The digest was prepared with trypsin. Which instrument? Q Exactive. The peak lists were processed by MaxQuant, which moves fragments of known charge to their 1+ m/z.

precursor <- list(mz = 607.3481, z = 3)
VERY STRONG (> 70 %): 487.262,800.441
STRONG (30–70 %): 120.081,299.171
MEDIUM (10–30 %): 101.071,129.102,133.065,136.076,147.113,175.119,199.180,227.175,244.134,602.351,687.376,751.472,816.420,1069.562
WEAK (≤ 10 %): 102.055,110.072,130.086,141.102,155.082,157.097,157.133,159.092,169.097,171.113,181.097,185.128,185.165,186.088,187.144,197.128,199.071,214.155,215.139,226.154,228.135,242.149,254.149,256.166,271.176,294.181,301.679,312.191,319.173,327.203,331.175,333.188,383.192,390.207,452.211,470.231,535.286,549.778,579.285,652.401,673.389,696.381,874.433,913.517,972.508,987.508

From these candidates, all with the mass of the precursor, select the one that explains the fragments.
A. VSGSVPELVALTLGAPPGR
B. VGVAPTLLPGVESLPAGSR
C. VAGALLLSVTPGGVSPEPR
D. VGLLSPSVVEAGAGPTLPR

B, namely VGVAPTLLPGVESLPAGSR. For the b and y ions, the match counts are 1 for A, 14 for B, 4 for C and 2 for D.

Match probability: 99%
Explained peaks:
imm(E)	102.06
a2+	129.10
b2+	157.10
y1+	175.12
internal GVA	228.14
y5++	244.13
internal PGV	254.15
b3+	256.17
internal PTL-H2O	294.18
internal PTL	312.19
y3+	319.17
b4+	327.20
internal PGVE	383.19
y4+	390.21
y5-NH3+	470.23
y5+	487.26
y11++	535.29
y7+	687.38
b8+	751.47
y8+	816.42
y10+	972.51
y11+	1069.56